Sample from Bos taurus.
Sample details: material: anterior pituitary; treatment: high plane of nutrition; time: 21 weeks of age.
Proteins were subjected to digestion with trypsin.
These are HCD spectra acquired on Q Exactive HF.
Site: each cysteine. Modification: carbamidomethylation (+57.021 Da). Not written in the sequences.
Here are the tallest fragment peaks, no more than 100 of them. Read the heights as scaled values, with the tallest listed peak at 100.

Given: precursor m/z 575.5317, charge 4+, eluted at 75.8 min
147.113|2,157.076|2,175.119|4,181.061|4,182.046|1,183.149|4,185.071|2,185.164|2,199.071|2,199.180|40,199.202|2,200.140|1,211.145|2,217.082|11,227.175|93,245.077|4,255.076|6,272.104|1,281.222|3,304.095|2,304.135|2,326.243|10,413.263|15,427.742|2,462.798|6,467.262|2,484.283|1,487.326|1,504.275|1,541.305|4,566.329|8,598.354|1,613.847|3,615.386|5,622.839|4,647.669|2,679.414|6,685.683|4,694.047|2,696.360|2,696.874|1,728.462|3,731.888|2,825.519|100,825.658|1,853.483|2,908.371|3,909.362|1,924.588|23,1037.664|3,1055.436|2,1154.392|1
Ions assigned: 175.12 is y1; 427.74 is y6++; 484.28 is y7++; 541.31 is y8++; 622.84 is y9++; 731.89 is y11++; 685.68 is y16+++; 245.08 is b2; 908.37 is b8; 1055.44 is b9; 217.08 is a2
Putative peptide: DEDARYSAFYNLLHCLRR
Estimated confidence: 0.90
Modified residues: only the fixed ones | Elemental formula: C100H151N31O30S | Monoisotopic mass: 2298.0964 Da | Precursor mass error: +0.6 ppm | Explained intensity: 10% | Bond coverage: 8 of 17 | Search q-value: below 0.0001 | Precursor neutral mass: 2298.098 Da | Order not shown by the fragments: D1-E2, D3-S7, L13-R17